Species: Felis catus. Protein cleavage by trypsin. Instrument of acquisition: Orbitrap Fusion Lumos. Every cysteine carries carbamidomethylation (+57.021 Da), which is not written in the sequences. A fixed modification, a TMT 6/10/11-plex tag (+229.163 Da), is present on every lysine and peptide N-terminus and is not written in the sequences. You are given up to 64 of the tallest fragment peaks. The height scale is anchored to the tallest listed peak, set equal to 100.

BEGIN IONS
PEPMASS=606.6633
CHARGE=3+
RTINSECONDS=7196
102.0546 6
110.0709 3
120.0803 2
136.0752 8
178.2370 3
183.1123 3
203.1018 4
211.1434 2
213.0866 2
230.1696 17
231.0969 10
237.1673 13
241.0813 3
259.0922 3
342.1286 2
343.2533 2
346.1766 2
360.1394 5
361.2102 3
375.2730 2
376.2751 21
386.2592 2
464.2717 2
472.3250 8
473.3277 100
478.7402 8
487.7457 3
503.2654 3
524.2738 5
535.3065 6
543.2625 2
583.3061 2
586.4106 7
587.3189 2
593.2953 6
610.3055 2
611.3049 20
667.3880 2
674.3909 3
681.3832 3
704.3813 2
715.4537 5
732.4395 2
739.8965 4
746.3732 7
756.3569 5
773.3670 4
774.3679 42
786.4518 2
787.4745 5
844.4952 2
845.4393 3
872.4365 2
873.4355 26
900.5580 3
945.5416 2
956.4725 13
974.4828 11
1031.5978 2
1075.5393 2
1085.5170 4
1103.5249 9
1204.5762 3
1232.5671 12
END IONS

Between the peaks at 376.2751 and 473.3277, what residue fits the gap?
Measured gap 97.0526 versus residue mass 97.0528: a match to proline (P).

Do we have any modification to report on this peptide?
Nope.

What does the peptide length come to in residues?
Peptide length = 11 residues.

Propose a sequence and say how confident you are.
MYSYVTEELPK, probability 99%

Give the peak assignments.
y2+ at 473.3277, b4+ at 774.3679, b5+ at 873.4355, y1+ at 376.2751, b3+ at 611.3049, intact tag at 230.1696, y2++ at 237.1673, b6-H2O+ at 956.4725, b8+ at 1232.5671, b6+ at 974.4828, int TE at 231.0969, b7+ at 1103.5249, imm(Y) at 136.0752, a4+ at 746.3732, y3+ at 586.4106, b3-H2O+ at 593.2953, imm(E) at 102.0546, int TEE at 360.1394, b4-H2O+ at 756.3569, b2+ at 524.2738, y4+ at 715.4537, b7-H2O+ at 1085.5170, int TE-CO at 203.1018, b1+ at 361.2102, int EE at 259.0922, a5+ at 845.4393, a8+ at 1204.5762, int EE-H2O at 241.0813, y5+ at 844.4952, int TE-H2O at 213.0866, y6+ at 945.5416, int LP at 211.1434, y6-H2O++ at 464.2717, int TEE-H2O at 342.1286, a3+ at 583.3061

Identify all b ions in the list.
b1, b2, b3, b4, b5, b6, b7 and b8.

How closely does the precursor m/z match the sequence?
The expected m/z is 606.6635, making the error -0.3 ppm.

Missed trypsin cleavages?
The peptide contains none.